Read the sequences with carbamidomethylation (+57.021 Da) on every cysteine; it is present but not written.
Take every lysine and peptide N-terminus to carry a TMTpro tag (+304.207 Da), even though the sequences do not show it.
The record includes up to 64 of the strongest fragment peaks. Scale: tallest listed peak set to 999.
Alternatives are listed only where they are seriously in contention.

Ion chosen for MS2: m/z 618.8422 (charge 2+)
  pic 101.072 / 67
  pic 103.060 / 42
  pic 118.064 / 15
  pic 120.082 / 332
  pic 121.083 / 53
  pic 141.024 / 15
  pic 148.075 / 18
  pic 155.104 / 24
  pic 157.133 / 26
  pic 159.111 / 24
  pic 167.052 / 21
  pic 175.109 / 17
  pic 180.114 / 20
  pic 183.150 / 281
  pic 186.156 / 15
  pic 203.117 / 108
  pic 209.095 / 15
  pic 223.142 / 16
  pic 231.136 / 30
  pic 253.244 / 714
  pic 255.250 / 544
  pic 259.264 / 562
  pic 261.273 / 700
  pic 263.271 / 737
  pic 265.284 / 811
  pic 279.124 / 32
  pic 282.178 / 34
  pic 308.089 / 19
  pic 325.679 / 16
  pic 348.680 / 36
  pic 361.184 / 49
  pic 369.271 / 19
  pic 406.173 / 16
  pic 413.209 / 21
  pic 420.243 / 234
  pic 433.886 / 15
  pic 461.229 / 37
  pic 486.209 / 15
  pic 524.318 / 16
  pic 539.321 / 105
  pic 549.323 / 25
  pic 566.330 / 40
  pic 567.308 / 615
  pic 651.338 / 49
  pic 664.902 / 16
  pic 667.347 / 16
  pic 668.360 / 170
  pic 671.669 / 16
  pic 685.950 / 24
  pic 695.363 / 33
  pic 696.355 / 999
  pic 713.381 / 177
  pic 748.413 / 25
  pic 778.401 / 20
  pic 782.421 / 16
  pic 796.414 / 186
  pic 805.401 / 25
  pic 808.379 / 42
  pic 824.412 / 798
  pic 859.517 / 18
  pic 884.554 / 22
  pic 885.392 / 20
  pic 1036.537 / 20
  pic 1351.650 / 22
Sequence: DFEQPLAI (confidence 70%) or something else (confidence 30%)
Fragment ions:
* 101.072 = imm. Q
* 120.082 = imm. F
* 420.243 = b1
* 524.318 = y5-17
* 539.321 = a2
* 567.308 = b2
* 668.360 = a3
* 696.355 = b3
* 796.414 = a4
* 824.412 = b4

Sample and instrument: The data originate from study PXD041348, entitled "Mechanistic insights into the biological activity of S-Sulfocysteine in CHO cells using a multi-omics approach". Species of origin: Cricetulus griseus. Conditions of this sample: run type: fraction series; strain: CHO-K1 GS; material: cells; extract: tryptic peptides, high pH reversed-phase fraction; fraction: fraction 1. Digested with trypsin. Measured on timsTOF Pro.